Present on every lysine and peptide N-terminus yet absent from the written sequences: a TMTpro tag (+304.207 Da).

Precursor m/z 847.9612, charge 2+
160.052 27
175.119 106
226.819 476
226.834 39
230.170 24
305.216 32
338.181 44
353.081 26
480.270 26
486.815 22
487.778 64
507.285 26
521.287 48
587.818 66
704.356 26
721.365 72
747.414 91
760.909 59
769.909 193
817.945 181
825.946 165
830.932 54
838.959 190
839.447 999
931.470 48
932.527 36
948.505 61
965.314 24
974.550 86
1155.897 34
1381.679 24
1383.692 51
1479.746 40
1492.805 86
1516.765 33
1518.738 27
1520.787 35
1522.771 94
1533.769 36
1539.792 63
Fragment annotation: [(175.119, "y1"), (305.216, "whole tag"), (487.778, "y8++"), (521.287, "b2"), (587.818, "y10++"), (704.356, "b10++"), (721.365, "b4"), (747.414, "y6"), (760.909, "b11++"), (838.959, "precursor-H2O++"), (839.447, "precursor-NH3++"), (931.470, "b6-NH3"), (948.505, "b6"), (974.550, "y8"), (1492.805, "a11"), (1520.787, "b11")]
Top candidate: SEAEARPTNFIR [very likely]
Chemical formula: C67[13C]7H120N20[15N]2O23
Monoisotopic mass: 1693.9072 Da
Precursor mass error: +0.4 ppm
Cleavages seen: 5 of 11
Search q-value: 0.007
Measured neutral mass: 1693.908 Da

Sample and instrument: Peptides were generated by digestion with trypsin. The spectra were recorded on Orbitrap Fusion Lumos.